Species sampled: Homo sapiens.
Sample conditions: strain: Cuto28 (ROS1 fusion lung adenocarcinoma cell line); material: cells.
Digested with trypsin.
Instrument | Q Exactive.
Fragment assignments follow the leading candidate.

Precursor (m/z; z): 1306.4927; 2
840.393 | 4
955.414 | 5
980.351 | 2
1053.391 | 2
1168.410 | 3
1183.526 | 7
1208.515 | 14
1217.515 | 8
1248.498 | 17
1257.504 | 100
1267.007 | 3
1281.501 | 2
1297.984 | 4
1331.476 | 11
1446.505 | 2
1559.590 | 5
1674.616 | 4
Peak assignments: y(8)+ 980.351, y(10)+ +GM 1168.410, y(11)+ +Y 1331.476, y(12)+ +D 1446.505, y(13)+ +L 1559.590, y(14)+ +D 1674.616, b(6)+ 1053.391, b(8)+ +LD 1281.501, b(5)-H3PO4+ 840.393, b(6)-H3PO4+ 955.414, b(8)-H3PO4+ 1183.526, parent-H3PO4++ 1257.504, parent-NH3++ 1297.984
Possible peptides: {"[TMTpro]-S[Phospho]MGYDDLDYGMMSDY[Phospho]GTAR": 0.90}
Modifications: a TMTpro tag on the N-terminus, phosphorylation on S1 and phosphorylation on Y15
Monoisotopic mass: 2610.9680 Da
Explained intensity: 78%
Bond coverage: 6 of 18
Source protein: Catenin delta-1 (CTNND1, O60716)
Organism: Homo sapiens
Measured neutral mass: 2610.971 Da